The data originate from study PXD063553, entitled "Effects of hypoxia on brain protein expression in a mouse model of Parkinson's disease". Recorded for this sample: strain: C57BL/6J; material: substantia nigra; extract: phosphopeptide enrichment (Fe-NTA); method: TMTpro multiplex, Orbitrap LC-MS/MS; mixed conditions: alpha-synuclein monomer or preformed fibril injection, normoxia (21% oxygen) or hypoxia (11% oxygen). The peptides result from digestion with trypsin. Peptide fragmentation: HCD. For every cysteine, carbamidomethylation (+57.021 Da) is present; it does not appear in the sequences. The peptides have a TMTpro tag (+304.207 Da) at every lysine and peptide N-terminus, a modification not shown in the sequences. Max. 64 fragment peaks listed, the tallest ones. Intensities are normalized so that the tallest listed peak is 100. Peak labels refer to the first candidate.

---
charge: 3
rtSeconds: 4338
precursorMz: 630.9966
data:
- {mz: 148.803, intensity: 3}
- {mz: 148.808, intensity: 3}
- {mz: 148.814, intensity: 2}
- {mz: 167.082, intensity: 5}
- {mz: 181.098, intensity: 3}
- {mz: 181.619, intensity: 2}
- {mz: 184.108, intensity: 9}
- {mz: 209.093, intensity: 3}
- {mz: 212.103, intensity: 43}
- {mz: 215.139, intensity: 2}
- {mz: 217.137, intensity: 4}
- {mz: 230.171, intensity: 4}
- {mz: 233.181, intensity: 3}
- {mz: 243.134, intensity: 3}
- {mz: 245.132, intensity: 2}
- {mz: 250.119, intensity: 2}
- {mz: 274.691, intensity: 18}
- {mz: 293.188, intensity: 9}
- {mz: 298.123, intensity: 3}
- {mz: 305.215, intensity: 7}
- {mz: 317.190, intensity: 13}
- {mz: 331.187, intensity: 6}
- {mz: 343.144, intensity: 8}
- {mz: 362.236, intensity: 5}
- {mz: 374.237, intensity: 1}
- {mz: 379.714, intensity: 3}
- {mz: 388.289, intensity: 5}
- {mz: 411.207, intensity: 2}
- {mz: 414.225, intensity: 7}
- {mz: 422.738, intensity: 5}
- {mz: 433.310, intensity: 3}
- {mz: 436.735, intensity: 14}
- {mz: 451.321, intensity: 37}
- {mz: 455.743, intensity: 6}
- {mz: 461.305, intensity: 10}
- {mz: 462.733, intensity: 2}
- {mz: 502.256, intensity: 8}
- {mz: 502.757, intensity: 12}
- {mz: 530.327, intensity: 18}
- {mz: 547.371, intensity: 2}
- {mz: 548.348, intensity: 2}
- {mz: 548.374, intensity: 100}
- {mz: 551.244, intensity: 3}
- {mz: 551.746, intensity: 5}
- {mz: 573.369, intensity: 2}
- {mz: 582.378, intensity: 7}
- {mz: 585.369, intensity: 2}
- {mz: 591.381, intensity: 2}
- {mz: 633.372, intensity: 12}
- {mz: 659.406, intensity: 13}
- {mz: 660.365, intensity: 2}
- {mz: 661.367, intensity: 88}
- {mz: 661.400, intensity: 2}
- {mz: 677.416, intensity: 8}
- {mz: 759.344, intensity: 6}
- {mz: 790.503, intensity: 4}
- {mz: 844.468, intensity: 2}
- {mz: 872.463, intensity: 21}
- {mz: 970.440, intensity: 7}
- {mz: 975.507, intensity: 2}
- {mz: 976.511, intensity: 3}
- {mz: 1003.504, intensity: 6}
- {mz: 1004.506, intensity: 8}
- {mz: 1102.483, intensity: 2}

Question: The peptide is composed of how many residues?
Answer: Residue count: 11.

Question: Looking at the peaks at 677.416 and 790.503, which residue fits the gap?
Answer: Taking the difference yields 113.087, in agreement with leucine or isoleucine (L/I), residue mass 113.084.

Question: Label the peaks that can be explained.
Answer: 451.321 = y1+ +K, 548.374 = y2+ +P, 274.691 = y2++, 677.416 = y3+ +E, 790.503 = y4+ +L, 362.236 = b1+ +G, 461.305 = b2+ +V, 759.344 = b4+ +S(+79.97)M, 970.440 = b6+ +PN, 659.406 = y3-H2O+, 530.327 = b3-H3PO4+, 661.367 = b4-H3PO4+, 872.463 = b6-H3PO4+, 1003.504 = b7-H3PO4+, 433.310 = a2+, 184.108 = int PN-CO, 212.103 = int PN, 215.139 = int LE-CO, 217.137 = int ML-CO, 243.134 = int LE, 245.132 = int ML, 343.144 = int MPN, 305.215 = cleaved tag

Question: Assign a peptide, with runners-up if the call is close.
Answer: GVS(+79.97)MPNMLEPK [very strong]

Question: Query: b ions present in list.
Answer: b1, b2, b4 and b6.

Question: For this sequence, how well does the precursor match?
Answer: The calculated m/z equals 630.9953; accordingly, the error equals +2.0 ppm.

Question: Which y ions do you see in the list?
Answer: y1, y2, y3 and y4.

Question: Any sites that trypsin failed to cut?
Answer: No.